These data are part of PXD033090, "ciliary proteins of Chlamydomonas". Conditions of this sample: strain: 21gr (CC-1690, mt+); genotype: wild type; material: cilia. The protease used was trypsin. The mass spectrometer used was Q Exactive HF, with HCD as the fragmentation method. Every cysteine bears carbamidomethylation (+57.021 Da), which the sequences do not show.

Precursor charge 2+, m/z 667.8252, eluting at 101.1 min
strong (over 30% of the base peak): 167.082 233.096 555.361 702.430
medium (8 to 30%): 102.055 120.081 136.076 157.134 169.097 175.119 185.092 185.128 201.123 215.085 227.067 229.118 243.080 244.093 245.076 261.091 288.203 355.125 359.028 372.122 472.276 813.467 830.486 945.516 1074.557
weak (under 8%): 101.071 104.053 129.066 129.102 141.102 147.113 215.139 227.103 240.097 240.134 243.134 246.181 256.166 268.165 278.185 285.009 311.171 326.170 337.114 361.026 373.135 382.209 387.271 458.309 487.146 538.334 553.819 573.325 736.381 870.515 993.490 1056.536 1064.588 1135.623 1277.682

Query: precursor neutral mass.
Neutral mass: 1333.636 Da; formula: (m/z − 1.00728) × 2.

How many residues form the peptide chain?
11 residues in total.

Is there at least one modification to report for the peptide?
Negative.

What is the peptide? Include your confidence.
1. EMEDQFPAVIR (almost certain, 99%)

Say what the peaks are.
y5 555.36, y6 702.43, a2 233.10, y9 1074.56, y1 175.12, y8 945.52, y7 830.49, a1 102.06, b2-H2O 243.08, internal-DQ 244.09, y2 288.20, internal-EDQ-H2O 355.13, b2 261.09, b3-H2O 372.12, internal-ED-H2O 227.07, internal-ED 245.08, y7-NH3 813.47, internal-PA 169.10, imm(F) 120.08, b4-H2O 487.15, internal-PAV 268.17, internal-PA-CO 141.10, imm(M) 104.05, internal-EDQ 373.14, y5-NH3 538.33, y5++ 278.19, y4 458.31, imm(Q) 101.07, y3 387.27

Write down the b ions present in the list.
b2.

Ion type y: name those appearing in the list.
y1, y2, y3, y4, y5, y6, y7, y8 and y9.

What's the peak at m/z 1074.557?
Ion: y9. m/z: 1074.557. Corresponds to the last 9 residues (EDQFPAVIR), charge 1+.